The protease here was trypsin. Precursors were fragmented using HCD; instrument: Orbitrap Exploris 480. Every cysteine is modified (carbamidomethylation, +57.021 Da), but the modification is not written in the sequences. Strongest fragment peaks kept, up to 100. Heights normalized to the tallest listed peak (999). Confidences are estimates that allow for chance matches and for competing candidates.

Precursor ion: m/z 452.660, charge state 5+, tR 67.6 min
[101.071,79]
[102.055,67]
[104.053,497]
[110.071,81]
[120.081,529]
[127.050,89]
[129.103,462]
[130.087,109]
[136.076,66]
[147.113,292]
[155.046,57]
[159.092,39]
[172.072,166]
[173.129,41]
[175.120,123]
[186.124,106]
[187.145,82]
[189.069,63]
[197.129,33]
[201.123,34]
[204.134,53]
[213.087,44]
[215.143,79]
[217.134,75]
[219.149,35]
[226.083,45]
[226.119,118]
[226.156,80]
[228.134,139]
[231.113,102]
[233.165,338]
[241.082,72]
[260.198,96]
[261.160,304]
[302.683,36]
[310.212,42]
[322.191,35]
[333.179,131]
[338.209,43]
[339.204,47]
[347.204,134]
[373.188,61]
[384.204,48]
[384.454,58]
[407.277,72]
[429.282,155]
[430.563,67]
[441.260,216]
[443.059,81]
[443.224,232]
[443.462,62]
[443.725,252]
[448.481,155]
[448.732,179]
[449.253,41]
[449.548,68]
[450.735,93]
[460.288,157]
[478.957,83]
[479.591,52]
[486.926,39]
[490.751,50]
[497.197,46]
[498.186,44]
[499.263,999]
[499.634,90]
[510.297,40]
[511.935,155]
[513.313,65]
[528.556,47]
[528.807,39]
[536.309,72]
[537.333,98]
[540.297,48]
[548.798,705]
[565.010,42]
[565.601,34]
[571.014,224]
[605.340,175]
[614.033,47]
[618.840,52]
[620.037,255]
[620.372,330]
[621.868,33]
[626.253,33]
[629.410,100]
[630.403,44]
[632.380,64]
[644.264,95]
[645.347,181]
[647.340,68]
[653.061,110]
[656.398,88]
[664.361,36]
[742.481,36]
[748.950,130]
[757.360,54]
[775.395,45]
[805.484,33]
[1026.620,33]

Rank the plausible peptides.
MGNVFTIGKGTKPWISLPKGK (firm)

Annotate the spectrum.
104.053 imm(M), 120.081 imm(F), 129.103 y1-H2O, 130.087 y1-NH3, 147.113 y1, 159.092 imm(W), 186.124 y2-H2O, 189.069 b2, 204.134 y2, 215.143 y4^2+, 429.282 y4, 449.253 p-NH3^5+, 499.634 y14^3+, 513.313 y9^2+, 537.333 y15^3+, 571.014 y16^3+, 620.037 y17^3+, 620.372 y17^3+ 13C, 653.061 y18^3+, 656.398 y12^2+, 742.481 y7, 748.950 y14^2+, 805.484 y15^2+

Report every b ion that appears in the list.
b2.

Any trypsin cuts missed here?
Yes, 2; the enzyme did not cut after K9 and K19.

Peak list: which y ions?
y1, y2, y4, y7, y9, y12, y14, y15, y16, y17 and y18.

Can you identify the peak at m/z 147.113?
The ion observed at m/z 147.113 is y1. It represents the last residue (K), charge 1+.